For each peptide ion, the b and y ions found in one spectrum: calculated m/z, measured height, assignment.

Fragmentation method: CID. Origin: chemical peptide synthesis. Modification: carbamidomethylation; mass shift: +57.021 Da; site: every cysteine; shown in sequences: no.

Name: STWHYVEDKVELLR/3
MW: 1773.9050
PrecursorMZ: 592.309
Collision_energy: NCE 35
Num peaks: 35
175.1190 5 y1
189.0870 4 b2
201.1472 2 y3^2
288.2030 8 y2
315.2027 6 y5^2
338.1479 2 b5^2
375.1663 2 b3
379.2502 21 y6^2
401.2871 23 y3
436.7636 59 y7^2
452.2034 2 b7^2
501.2849 15 y8^2
512.2252 22 b4
530.3297 100 y4
550.8192 21 y9^2
573.7643 36 b9^2
623.2986 24 b10^2
629.3981 79 y5
632.3508 55 y10^2
675.2885 18 b5
687.8199 12 b11^2
700.8802 98 y11^2
744.3619 7 b12^2
757.4930 12 y6
774.3569 22 b6
793.9199 93 y12^2
800.9039 7 b13^2
872.5200 7 y7
903.3995 36 b7
1001.5626 6 y8
1018.4265 26 b8
1100.6310 4 y9
1146.5215 5 b9
1245.5898 1 b10
1263.6943 2 y10

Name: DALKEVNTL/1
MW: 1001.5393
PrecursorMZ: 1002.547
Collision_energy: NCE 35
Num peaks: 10
300.1554 4 b3
428.2504 11 b4
557.2930 50 b5
575.3035 5 y5
656.3614 100 b6
703.3985 32 y6
770.4043 42 b7
816.4825 22 y7
871.4520 51 b8
887.5197 26 y8

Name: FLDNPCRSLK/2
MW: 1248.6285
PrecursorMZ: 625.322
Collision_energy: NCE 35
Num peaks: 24
260.1969 2 y2
261.1598 13 b2
332.1840 2 y5^2
347.2289 5 y3
376.1867 15 b3
380.7104 19 y6^2
437.7318 100 y7^2
452.2107 1 b7^2
490.2296 10 b4
495.2453 29 y8^2
495.7267 13 b8^2
503.3300 6 y4
551.7873 13 y9^2
552.2687 14 b9^2
587.2824 6 b5
663.3607 7 y5
747.3130 5 b6
760.4134 67 y6
874.4564 32 y7
903.4141 8 b7
989.4833 35 y8
990.4462 22 b8
1102.5674 2 y9
1103.5303 39 b9

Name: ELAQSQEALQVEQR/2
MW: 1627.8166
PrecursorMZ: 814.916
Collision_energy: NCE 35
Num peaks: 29
243.1339 1 b2
303.1775 28 y2
314.1711 2 b3
422.2378 1 y7^2
432.2201 82 y3
442.2296 6 b4
529.2617 7 b5
531.2885 91 y4
550.7884 1 y9^2
594.3044 2 y10^2
657.3203 10 b6
658.3337 26 y11^2
659.3471 100 y5
693.8522 37 y12^2
750.3943 8 y13^2
772.4312 58 y6
786.3629 16 b7
843.4683 52 y7
857.4000 16 b8
970.4840 37 b9
972.5109 45 y8
1098.5426 38 b10
1100.5695 25 y9
1187.6014 45 y10
1197.6110 56 b11
1315.6600 6 y11
1326.6536 15 b12
1386.6971 3 y12
1454.7122 10 b13

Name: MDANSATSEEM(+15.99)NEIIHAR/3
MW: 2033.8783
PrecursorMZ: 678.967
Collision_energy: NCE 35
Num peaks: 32
192.1111 1 y3^2
246.1561 2 y2
247.0747 13 b2
248.6532 1 y4^2
305.1952 1 y5^2
318.1118 12 b3
383.2150 8 y3
432.1548 7 b4
496.2990 8 y4
500.2556 5 y8^2
519.1868 5 b5
590.2239 5 b6
609.3831 9 y5
629.2982 12 y10^2
672.8143 8 y11^2
691.2715 4 b7
723.3381 55 y12^2
738.4257 4 y6
758.8566 59 y13^2
778.3036 3 b8
802.3727 56 y14^2
852.4686 5 y7
859.3941 49 y15^2
894.9127 100 y16^2
895.3720 100 b16^2
930.8906 4 b17^2
952.4261 75 y17^2
999.5040 2 y8
1036.3888 1 b10
1128.5466 2 y9
1183.4242 2 b11
1426.5096 1 b13

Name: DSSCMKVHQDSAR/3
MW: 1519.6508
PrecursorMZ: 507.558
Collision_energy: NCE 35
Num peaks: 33
167.0977 1 y3^2
175.1190 13 y1
203.0663 7 b2
224.6112 1 y4^2
246.1561 3 y2
288.6404 4 y5^2
290.0983 2 b3
333.1881 14 y3
355.1358 1 b6^2
357.1699 17 y6^2
406.7041 12 y7^2
448.2150 22 y4
450.1289 9 b4
470.7516 21 y8^2
473.1995 23 b8^2
536.2719 43 y9^2
537.2288 17 b9^2
576.2736 36 y5
581.1694 4 b5
594.7422 13 b10^2
616.2872 62 y10^2
638.2582 4 b11^2
659.8032 100 y11^2
673.7768 5 b12^2
703.3192 5 y12^2
709.2643 2 b6
713.3325 8 y6
808.3328 7 b7
812.4009 4 y7
940.4959 1 y8
945.3917 5 b8
1071.5364 1 y9
1073.4503 1 b9

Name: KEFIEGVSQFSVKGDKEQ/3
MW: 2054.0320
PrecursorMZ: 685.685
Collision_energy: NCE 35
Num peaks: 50
258.1448 8 b2
260.1241 2 y4^2
276.1190 1 y2
324.1736 1 b5^2
352.6823 5 y6^2
352.6843 5 b6^2
402.2165 3 y7^2
402.2185 3 b7^2
404.2140 4 y3
405.2133 4 b3
445.7325 6 y8^2
445.7346 6 b8^2
518.2973 11 b4
519.2409 9 y4
519.2667 9 y9^2
576.2624 24 y5
583.2960 6 y10^2
583.2980 6 b10^2
626.8120 12 y11^2
626.8140 12 b11^2
647.3399 15 b5
676.3463 52 y12^2
676.3483 52 b12^2
704.3574 34 y6
704.3614 34 b6
704.8570 34 y13^2
740.3958 2 b13^2
769.3783 38 y14^2
803.4258 18 y7
803.4298 18 b7
825.9203 34 y15^2
826.4199 34 b15^2
890.4578 38 y8
890.4618 38 b8
890.4674 38 b16^2
899.4545 77 y16^2
954.9887 67 b17^2
963.9758 100 y17^2
1018.5204 6 b9
1037.5262 8 y9
1165.5848 4 y10
1165.5887 4 b10
1252.6168 6 y11
1252.6208 6 b11
1351.6852 5 y12
1351.6892 5 b12
1408.7067 1 y13
1479.7842 1 b13
1537.7493 1 y14
1651.8326 1 b15

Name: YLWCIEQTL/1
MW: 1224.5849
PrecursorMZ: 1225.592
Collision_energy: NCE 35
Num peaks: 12
361.2082 1 y3
463.2340 2 b3
490.2508 1 y4
603.3348 2 y5
623.2646 12 b4
736.3487 33 b5
763.3655 9 y6
865.3913 36 b6
949.4448 13 y7
993.4499 57 b7
1062.5288 1 y8
1094.4976 100 b8